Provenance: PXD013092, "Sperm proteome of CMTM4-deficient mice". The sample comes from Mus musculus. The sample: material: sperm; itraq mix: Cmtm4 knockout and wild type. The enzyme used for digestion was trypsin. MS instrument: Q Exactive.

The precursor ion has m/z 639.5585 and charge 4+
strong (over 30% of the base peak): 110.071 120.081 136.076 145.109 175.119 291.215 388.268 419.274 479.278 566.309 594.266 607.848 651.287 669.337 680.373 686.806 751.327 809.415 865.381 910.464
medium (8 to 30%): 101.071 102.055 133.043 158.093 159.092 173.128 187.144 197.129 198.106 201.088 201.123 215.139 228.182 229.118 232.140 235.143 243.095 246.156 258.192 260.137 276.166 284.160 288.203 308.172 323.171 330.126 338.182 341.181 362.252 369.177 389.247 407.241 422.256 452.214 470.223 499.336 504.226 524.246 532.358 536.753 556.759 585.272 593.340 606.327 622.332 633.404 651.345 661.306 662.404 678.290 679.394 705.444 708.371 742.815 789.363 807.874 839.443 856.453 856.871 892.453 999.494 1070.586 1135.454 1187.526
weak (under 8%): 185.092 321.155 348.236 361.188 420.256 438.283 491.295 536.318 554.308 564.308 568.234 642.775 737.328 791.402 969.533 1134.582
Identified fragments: 101.071 is imm(Q), 102.055 is imm(E), 120.081 is imm(F), 133.043 is imm(C(cam)), 145.109 is tag ion, 291.215 is y1, 422.256 is y2, 479.278 is y3, 536.753 is b7(2+), 566.309 is y4, 594.266 is b8(2+), 642.775 is b9-17(2+), 651.287 is b9(2+), 678.290 is b10-17(2+), 679.394 is y5, 686.806 is b10(2+), 742.815 is b11-17(2+), 751.327 is b11(2+), 807.874 is b12(2+), 856.871 is b13-17(2+), 865.381 is b13(2+), 1187.526 is b8
Interpretation: [iTRAQ4plex]-RPEEQC[Carbamidomethyl]QDNAELDFISGMK[iTRAQ4plex]
How sure: high, 99%
Not ruled out: n/a
PTMs: an iTRAQ 4-plex tag on the N-terminus, carbamidomethylation on C6 and an iTRAQ 4-plex tag on K19
Molecular formula: C101[13C]6H171N29[15N]2O37S2
Error: +0.5 ppm
Matched intensity: 37%
Backbone bonds with an ion: 12 of 18
Residues whose order the peaks leave open: R1-Q7